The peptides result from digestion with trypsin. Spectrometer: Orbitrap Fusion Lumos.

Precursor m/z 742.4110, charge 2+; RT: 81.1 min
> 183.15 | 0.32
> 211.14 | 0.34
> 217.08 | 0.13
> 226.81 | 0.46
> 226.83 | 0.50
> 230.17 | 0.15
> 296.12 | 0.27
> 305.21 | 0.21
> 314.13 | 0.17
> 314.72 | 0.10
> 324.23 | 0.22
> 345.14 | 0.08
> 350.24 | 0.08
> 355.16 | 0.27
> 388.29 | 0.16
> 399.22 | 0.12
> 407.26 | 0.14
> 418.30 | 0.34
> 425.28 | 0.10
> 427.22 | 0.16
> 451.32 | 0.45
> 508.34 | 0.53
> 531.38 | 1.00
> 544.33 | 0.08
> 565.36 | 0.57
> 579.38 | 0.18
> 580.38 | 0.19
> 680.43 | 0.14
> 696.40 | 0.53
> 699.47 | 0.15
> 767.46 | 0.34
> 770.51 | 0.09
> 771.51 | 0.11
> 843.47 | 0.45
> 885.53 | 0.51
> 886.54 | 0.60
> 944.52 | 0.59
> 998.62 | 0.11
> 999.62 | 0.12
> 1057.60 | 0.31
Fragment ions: y1 +K[TMTpro] at 451.32, y2 +N at 565.36, y3 +M at 696.40, y4 +F at 843.47, y5 +T at 944.52, y6 +L at 1057.60, b2 +DT at 217.08, b3 +P at 314.13, b4 +I at 427.22, b3-H2O at 296.12, a4 at 399.22, internal-PIL at 324.23, internal-TPIL at 425.28, whole tag at 305.21
Match: DTPILTFMNK[TMTpro] (confidence 99%)
Calculated mass: 1482.8077 Da | Precursor mass error: -0.2 ppm | Intensity explained: 38% | Backbone bonds with an ion: 8 of 9 | Observed mass: 1482.807 Da | Stretches of unproven order: D1-T2